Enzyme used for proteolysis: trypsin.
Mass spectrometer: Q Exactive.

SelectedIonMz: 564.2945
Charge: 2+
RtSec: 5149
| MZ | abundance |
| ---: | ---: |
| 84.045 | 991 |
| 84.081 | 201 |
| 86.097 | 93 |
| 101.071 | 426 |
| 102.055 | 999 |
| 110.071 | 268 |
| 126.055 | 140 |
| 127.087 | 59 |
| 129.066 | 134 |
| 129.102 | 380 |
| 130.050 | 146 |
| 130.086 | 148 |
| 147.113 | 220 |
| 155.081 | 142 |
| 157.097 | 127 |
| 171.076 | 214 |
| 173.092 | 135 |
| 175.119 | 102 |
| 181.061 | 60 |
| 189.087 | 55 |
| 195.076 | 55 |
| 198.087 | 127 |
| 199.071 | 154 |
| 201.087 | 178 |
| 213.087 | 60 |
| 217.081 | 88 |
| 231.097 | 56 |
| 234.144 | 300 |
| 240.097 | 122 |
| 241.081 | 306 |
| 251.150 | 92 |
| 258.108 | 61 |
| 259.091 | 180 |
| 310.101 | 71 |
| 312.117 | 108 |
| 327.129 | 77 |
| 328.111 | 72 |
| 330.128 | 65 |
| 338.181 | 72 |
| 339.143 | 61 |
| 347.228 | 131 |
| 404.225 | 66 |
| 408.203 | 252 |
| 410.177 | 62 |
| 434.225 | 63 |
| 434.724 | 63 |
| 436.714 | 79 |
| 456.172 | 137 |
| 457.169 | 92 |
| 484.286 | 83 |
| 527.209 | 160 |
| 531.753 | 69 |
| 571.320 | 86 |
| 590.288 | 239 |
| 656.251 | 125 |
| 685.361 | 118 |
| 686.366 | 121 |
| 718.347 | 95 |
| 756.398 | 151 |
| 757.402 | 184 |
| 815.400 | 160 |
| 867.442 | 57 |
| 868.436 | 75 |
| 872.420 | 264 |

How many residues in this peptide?
12 residues.

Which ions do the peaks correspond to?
{"y1+ +R": 175.119, "y4+ +TGA": 404.225, "y6+ +GE": 590.288, "y7+ +Q": 718.347, "y8+ +P": 815.400, "y8++": 408.203, "y9+ +G": 872.420, "y9++": 436.714, "b2+ +GV": 157.097, "a2+": 129.102, "immonium E-H2O": 84.045, "immonium Q": 101.071, "immonium E": 102.055}

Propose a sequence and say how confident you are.
GVVGPQGETGAR (confidence 99%)
Probable co-eluting peptide: QSEEAEEQANSHLSK [z=3] - y1+ 147.113, y2+ 234.144, y3+ 347.228, y4+ 484.286, y5+ 571.320, y6+ 685.361, y7+ 756.398